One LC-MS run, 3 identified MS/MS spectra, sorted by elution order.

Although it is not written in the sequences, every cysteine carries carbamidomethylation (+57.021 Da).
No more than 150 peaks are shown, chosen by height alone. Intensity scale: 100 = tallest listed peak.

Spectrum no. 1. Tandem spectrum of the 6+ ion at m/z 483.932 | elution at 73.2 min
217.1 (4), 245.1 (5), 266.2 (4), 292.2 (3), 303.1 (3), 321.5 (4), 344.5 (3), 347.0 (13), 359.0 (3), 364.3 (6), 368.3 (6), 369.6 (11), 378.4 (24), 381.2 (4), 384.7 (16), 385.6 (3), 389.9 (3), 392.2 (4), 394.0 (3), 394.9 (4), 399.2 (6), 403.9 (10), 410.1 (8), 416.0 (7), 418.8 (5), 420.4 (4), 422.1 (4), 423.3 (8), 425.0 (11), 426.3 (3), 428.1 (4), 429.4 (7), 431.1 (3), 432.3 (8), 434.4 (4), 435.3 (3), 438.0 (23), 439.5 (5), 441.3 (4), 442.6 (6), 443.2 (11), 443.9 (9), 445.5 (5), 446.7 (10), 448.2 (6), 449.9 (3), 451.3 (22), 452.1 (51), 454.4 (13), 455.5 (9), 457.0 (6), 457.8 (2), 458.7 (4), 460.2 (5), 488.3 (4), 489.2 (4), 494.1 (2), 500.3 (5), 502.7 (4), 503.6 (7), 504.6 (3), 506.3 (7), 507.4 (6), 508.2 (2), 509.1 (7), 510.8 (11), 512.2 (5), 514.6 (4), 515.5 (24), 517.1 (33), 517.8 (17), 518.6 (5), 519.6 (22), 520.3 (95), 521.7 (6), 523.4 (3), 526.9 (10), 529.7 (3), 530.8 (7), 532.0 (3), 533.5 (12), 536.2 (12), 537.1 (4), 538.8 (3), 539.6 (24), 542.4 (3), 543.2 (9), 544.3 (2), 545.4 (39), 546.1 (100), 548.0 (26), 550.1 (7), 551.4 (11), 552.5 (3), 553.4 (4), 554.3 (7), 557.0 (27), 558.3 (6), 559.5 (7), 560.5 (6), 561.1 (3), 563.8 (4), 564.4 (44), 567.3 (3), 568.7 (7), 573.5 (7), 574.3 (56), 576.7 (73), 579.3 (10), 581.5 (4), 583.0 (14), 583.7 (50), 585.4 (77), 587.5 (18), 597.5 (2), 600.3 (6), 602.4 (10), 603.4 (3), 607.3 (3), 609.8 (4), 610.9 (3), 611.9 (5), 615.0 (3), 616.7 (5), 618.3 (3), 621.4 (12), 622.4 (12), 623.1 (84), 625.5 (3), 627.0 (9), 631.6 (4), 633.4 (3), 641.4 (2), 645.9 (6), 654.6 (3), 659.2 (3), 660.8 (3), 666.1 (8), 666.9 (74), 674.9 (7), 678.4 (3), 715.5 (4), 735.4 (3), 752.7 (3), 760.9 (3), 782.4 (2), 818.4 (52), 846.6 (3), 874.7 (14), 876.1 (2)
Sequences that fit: {"DKARGNLFMIDRCGLLLERHAKIAT": "confident"}
Share of listed intensity explained: 25%
Bonds covered: 7 of 24
Protein: NAD-dependent malic enzyme (mae2, P40375)
Protein positions: 328-352
Precursor neutral mass: 2897.548 Da
Assignments: {"378.4": "b7²⁺", "432.3": "y4", "452.1": "b8²⁺", "517.1": "b9²⁺", "574.3": "b10²⁺", "583.7": "b15³⁺", "585.4": "y15³⁺", "623.1": "y16³⁺", "818.4": "b14²⁺", "874.7": "b15²⁺"}

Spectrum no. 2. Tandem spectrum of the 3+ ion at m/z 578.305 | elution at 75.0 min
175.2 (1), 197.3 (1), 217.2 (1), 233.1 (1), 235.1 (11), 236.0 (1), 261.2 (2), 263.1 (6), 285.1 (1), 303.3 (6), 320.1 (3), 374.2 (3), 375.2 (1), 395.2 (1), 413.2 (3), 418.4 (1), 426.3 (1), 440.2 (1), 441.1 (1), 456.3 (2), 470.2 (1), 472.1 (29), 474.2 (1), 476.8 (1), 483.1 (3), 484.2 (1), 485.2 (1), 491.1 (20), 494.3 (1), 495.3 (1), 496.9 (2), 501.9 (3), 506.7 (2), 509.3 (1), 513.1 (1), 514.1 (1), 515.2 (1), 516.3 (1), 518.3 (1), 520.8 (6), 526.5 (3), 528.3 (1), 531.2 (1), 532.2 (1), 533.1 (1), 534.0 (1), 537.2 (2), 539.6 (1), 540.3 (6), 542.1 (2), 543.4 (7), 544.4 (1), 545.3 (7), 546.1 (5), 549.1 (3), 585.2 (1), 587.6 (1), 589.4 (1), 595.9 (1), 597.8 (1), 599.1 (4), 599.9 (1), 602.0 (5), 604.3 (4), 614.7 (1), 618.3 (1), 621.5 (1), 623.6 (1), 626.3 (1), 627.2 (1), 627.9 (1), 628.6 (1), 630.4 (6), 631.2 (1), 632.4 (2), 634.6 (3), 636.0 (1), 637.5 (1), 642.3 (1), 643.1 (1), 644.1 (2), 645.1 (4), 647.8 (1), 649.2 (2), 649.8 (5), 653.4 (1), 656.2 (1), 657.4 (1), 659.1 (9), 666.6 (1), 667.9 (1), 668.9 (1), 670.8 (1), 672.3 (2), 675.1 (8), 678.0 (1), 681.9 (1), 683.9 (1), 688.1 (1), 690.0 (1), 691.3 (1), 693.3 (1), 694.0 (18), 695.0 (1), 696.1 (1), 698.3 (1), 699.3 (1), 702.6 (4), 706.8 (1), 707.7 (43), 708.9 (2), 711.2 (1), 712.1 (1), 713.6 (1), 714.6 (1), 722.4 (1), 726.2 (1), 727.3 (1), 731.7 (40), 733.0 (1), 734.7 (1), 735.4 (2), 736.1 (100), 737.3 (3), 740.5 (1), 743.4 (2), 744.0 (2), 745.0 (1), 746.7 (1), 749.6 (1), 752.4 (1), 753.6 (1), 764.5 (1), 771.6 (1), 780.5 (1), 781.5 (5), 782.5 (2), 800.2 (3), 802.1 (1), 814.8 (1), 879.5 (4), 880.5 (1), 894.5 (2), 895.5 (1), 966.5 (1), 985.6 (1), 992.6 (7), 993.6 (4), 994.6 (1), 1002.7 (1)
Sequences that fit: {"DFGPGGISGVGSLTRANK": "confident"}
Share of listed intensity explained: 47%
Bonds covered: 8 of 17
Protein: Fatty acid synthase subunit beta (fas1, Q9UUG0)
Protein positions: 496-513
Precursor neutral mass: 1731.893 Da
Assignments: {"235.1": "a2", "263.1": "b2", "320.1": "b3", "472.1": "y15³⁺", "491.1": "y16³⁺", "501.9": "y10²⁺", "545.3": "y11²⁺", "602.0": "y12²⁺", "630.4": "y13²⁺", "659.1": "y14²⁺", "702.6": "y6", "707.7": "y15²⁺", "736.1": "y16²⁺"}

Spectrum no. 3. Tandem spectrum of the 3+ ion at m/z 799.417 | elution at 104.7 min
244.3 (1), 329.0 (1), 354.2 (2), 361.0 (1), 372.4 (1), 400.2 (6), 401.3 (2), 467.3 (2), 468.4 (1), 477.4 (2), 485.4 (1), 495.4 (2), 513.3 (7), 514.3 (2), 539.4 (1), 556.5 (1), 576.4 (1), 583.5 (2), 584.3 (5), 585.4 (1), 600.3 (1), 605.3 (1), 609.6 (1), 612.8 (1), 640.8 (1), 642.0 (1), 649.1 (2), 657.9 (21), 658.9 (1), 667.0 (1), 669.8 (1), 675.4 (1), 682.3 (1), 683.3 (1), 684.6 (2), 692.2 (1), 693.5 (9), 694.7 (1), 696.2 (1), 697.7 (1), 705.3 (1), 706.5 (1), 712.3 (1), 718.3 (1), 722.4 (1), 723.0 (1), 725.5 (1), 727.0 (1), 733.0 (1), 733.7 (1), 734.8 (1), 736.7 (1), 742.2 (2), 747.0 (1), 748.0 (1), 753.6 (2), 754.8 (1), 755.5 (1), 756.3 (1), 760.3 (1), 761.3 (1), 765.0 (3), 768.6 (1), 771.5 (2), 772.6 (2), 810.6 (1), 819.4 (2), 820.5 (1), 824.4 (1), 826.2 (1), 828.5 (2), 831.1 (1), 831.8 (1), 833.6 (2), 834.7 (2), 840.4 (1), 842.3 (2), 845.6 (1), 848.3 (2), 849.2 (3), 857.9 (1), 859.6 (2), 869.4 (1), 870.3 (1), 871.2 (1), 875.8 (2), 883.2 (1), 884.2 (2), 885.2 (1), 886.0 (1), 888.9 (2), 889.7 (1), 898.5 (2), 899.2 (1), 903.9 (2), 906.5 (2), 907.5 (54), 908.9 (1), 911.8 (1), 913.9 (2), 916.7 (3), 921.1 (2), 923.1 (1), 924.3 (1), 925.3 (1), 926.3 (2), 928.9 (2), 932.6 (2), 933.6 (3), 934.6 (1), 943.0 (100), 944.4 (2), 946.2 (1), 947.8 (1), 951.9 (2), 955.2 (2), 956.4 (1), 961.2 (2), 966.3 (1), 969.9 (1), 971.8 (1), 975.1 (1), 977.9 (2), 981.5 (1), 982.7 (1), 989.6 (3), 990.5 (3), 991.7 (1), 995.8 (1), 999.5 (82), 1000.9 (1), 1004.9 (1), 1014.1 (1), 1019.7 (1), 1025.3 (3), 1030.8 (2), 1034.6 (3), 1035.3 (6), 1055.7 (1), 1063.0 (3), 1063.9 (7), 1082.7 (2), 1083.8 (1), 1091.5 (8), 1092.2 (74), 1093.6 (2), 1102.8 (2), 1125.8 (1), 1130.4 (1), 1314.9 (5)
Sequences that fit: {"DVGGAIAPAAEVGKEVINEVENSK": "confident"}
Share of listed intensity explained: 39%
Bonds covered: 8 of 23
Protein: V-type proton ATPase subunit D (vma8, O59823)
Protein positions: 237-260
Precursor neutral mass: 2395.229 Da
Assignments: {"400.2": "b5", "401.3": "b5 M+1", "495.4": "b6-H2O", "513.3": "b6", "514.3": "b6 M+1", "584.3": "b7", "585.4": "b7 M+1", "819.4": "y7", "820.5": "y7 M+1", "932.6": "y8", "933.6": "y18-H2O²⁺", "943.0": "y18²⁺", "999.5": "y19²⁺", "1034.6": "y20²⁺", "1063.0": "y21²⁺", "1091.5": "y22²⁺"}

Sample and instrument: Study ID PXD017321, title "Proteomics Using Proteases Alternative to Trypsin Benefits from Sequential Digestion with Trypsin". Organism(s): Schizosaccharomyces pombe OY26. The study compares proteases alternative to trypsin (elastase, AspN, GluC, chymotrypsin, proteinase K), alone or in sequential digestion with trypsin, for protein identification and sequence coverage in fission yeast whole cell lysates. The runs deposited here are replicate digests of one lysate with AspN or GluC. Conditions of this sample: strain: oy26; material: whole cell lysate; extract: in-gel digest with AspN. The proteins underwent Asp-N digestion. Acquisition details: instrument LTQ Orbitrap Elite, fragmentation CID. Fragment tolerance: 0.5 m/z.